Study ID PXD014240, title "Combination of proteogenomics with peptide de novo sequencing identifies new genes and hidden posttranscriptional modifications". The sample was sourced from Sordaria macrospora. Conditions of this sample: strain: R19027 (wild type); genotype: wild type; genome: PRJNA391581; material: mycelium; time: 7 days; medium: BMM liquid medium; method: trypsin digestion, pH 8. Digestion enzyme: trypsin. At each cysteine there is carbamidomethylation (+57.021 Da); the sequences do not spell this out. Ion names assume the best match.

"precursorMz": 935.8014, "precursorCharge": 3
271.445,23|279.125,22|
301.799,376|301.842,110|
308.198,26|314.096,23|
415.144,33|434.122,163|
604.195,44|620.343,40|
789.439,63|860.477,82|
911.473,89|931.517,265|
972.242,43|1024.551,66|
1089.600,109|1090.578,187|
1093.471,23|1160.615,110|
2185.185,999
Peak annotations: y7 789.439, y8 860.477, y9 931.517, y11 1089.600, y12 1160.615, b3 434.122, b5-H2O 604.195, internal-PPI 308.198
Hits: {"(ac)-M(ox)EDSTPPITTTSAAAIASAAAAVTTLER": "60%", "another sequence or form": "40%"}
Measured neutral mass: 2804.382 Da